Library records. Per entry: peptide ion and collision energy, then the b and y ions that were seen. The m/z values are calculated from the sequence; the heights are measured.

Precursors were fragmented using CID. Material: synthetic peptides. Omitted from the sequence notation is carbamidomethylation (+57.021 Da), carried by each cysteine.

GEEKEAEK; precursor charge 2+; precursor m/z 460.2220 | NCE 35
147.113  106 (y1)
187.071  319 (b2)
222.608  43 (b4^2)
276.155  85 (y2)
316.114  64 (b3)
347.193  447 (y3)
367.190  1000 (y6^2)
387.169  64 (b7^2)
431.711  277 (y7^2)
444.209  383 (b4)
476.235  362 (y4)
573.251  170 (b5)
604.330  404 (y5)
644.289  255 (b6)
733.373  532 (y6)
773.331  489 (b7)

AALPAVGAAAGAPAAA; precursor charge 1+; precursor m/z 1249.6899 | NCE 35
523.324  20 (b6)
599.315  10 (y8)
651.382  30 (b8)
722.420  70 (b9)
727.373  20 (y10)
793.457  100 (b10)
826.442  10 (y11)
850.478  150 (b11)
921.515  1000 (b12)
994.532  100 (y13)
1018.568  20 (b13)
1089.605  80 (b14)
1107.616  20 (y14)
1160.642  280 (b15)

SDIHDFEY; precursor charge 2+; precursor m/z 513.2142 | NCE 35
182.081  360 (y1)
203.066  10 (b2)
311.124  20 (y2)
412.185  10 (y6^2)
422.677  130 (b7^2)
453.209  30 (b4)
458.192  10 (y3)
568.236  40 (b5)
710.278  10 (y5)
715.305  120 (b6)
823.362  30 (y6)
844.347  1000 (b7)

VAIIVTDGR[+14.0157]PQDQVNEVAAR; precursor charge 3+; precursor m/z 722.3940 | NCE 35
246.156  20 (y2)
284.197  90 (b3)
317.193  20 (y3)
330.177  20 (y6^2)
379.711  30 (y7^2)
397.281  160 (b4)
416.262  30 (y4)
443.741  20 (y8^2)
470.285  70 (b9^2)
496.349  130 (b5)
501.254  20 (y9^2)
518.811  10 (b10^2)
545.304  40 (y5)
565.283  20 (y10^2)
582.840  20 (b11^2)
597.397  90 (b6)
613.810  280 (y11^2)
640.354  40 (b12^2)
659.347  130 (y6)
698.868  90 (y12^2)
704.383  390 (b13^2)
712.424  500 (b7)
727.379  30 (y13^2)
753.917  100 (b14^2)
758.416  40 (y7)
769.445  30 (b8)
784.892  360 (y14^2)
810.939  30 (b15^2)
835.416  860 (y15^2)
875.460  110 (b16^2)
884.950  1000 (y16^2)
886.474  50 (y8)
924.994  30 (b17^2)
939.562  170 (b9)
941.492  560 (y17^2)
960.513  60 (b18^2)
996.031  30 (b19^2)
998.035  140 (y18^2)
1001.501  20 (y9)
1164.674  10 (b11)
1226.612  50 (y11)

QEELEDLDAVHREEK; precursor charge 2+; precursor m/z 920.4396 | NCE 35
387.151  34 (b3)
500.235  172 (b4)
561.299  69 (y4)
606.304  69 (y10^2)
629.278  34 (b5)
698.358  138 (y5)
727.368  69 (y12^2)
744.305  103 (b6)
782.866  34 (b13^2)
791.889  172 (y13^2)
797.426  310 (y6)
847.387  896 (b14^2)
856.410  1000 (y14^2)
857.389  34 (b7)
868.464  448 (y7)
972.416  138 (b8)
983.490  103 (y8)
1096.575  241 (y9)
1211.601  69 (y10)
1435.681  69 (b12)
1564.724  69 (b13)

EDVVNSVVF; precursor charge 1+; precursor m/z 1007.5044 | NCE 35
344.145  40 (b3)
443.214  50 (b4)
557.257  60 (b5)
565.298  60 (y5)
644.289  180 (b6)
664.366  40 (y6)
743.357  1000 (b7)
842.425  1000 (b8)

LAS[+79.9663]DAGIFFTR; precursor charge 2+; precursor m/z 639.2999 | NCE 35
185.128  20 (b2)
276.167  110 (y2)
352.127  30 (b3)
370.708  20 (y6^2)
406.227  20 (y7^2)
423.235  290 (y3)
467.154  70 (b4)
538.191  60 (b5)
547.239  40 (y9^2)
570.303  1000 (y4)
582.758  200 (y10^2)
595.212  50 (b6)
683.388  150 (y5)
708.296  50 (b7)
740.409  460 (y6)
811.446  140 (y7)
855.365  20 (b8)
926.473  70 (y8)
1002.433  10 (b9)
1093.471  140 (y9)
1103.481  10 (b10)

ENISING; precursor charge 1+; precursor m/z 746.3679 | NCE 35
244.093  67 (b2)
303.166  44 (y3)
357.177  200 (b3)
390.198  244 (y4)
444.209  178 (b4)
503.282  178 (y5)
557.293  1000 (b5)
671.336  556 (b6)

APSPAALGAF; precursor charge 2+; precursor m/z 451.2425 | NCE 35
166.086  680 (y1)
237.123  50 (y2)
256.129  50 (b3)
294.145  310 (y3)
353.182  30 (b4)
407.229  620 (y4)
424.219  370 (b5)
478.266  400 (y5)
495.256  640 (b6)
549.303  20 (y6)
608.340  660 (b7)
646.356  60 (y7)
665.362  90 (b8)
736.399  1000 (b9)

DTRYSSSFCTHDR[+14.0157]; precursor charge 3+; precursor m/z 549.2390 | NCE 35
189.135  167 (y1)
221.114  33 (y3^2)
271.638  67 (y4^2)
304.162  133 (y2)
351.653  167 (y5^2)
355.659  167 (b6^2)
373.183  33 (b3)
399.175  67 (b7^2)
425.187  233 (y6^2)
441.220  333 (y3)
468.703  67 (y7^2)
472.709  367 (b8^2)
512.219  400 (y8^2)
536.246  100 (b4)
542.268  1000 (y4)
623.278  67 (b5)
637.267  67 (y10^2)
671.778  167 (b11^2)
702.299  433 (y5)
710.310  467 (b6)
715.318  33 (y11^2)
729.291  200 (b12^2)
765.841  33 (y12^2)
797.342  233 (b7)
849.367  333 (y6)
944.411  200 (b8)

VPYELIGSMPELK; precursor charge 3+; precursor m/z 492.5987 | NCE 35
147.113  20 (y1)
197.128  20 (b2)
243.650  100 (y4^2)
260.197  230 (y2)
309.170  30 (y5^2)
360.192  30 (b3)
381.197  10 (y7^2)
389.239  10 (y3)
486.292  1000 (y4)
489.234  10 (b4)
602.318  300 (b5)
617.333  80 (y5)
688.860  30 (y12^2)
715.403  120 (b6)
761.386  20 (y7)

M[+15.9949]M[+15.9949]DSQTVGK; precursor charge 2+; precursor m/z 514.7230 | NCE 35
147.113  11 (y1)
202.629  98 (y4^2)
204.134  707 (y2)
295.078  293 (b2)
303.203  239 (y3)
367.688  22 (y7^2)
404.250  326 (y4)
410.105  196 (b3)
497.137  543 (b4)
532.309  130 (y5)
619.341  467 (y6)
625.196  152 (b5)
726.243  98 (b6)
734.368  1000 (y7)
825.312  304 (b7)
881.403  120 (y8)
882.333  65 (b8)

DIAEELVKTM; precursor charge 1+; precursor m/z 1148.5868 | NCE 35
379.201  40 (y3)
429.198  30 (b4)
478.269  40 (y4)
558.241  160 (b5)
591.353  40 (y5)
671.325  550 (b6)
720.396  40 (y6)
770.393  590 (b7)
849.439  20 (y7)
898.488  50 (b8)
920.476  40 (y8)
999.536  1000 (b9)
1033.560  100 (y9)